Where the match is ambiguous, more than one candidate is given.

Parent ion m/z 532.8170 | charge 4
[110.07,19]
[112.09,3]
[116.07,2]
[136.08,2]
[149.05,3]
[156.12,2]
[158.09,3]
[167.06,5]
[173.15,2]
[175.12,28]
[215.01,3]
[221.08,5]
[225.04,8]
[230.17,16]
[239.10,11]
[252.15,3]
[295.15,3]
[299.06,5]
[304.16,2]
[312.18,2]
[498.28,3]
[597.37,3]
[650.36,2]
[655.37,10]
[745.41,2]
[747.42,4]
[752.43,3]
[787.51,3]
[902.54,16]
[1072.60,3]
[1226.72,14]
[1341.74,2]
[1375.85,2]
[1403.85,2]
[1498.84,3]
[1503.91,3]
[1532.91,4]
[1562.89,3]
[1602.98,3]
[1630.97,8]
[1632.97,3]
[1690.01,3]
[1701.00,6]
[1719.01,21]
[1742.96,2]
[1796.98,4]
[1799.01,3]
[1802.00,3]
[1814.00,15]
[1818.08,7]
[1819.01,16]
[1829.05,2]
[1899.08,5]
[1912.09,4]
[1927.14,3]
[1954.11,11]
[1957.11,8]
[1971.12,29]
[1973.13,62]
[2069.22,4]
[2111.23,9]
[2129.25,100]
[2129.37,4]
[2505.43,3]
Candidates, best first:
  [+229.1629]-AK[+229.1629]EDGSK[+229.1629]QVSVHR (firm)
Modifications: a TMT 6/10/11-plex tag on the N-terminus, a TMT 6/10/11-plex tag on K2 and a TMT 6/10/11-plex tag on K7; Elemental formula: C83[13C]12H161N24[15N]3O27; Monoisotopic mass: 2127.2369 Da; Precursor mass error: +0.9 ppm; Share of listed intensity explained: 23%; Protein match: Mitochondrial import inner membrane translocase subunit Tim21 (TIMM21, Q9BVV7); Protein's organism: Homo sapiens; Measured neutral mass: 2127.239 Da; Order not shown by the fragments: A1-E3, G5-K7, Q8-V9, S10-V11
What each peak is:
mz,ion
175.12,y1
312.18,y2
498.28,y4
1226.72,y9
1341.74,y10
787.51,b3
902.54,b4
1403.85,b7
1630.97,b9
158.09,y1-NH3
295.15,y2-NH3
1375.85,a7
1602.98,a9
110.07,H immonium
112.09,R-NH3 immonium
230.17,tag ion

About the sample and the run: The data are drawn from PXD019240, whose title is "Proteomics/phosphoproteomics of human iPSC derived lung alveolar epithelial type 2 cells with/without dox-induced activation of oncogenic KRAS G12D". Sample species: Homo sapiens. Sample conditions: strain: iPSC line with NKX2-1 GFP and SFTPC tdTomato reporters; material: iPSC-derived alveolar epithelial type 2 cells; genotype: doxycycline-inducible KRAS G12D in AAVS1; extract: whole proteome; tmt mix: doxycycline vs vehicle. Digested with trypsin. Tandem mass spectra were obtained on Q Exactive HF-X. Charge deconvolution was applied to those fragments whose charge was readable.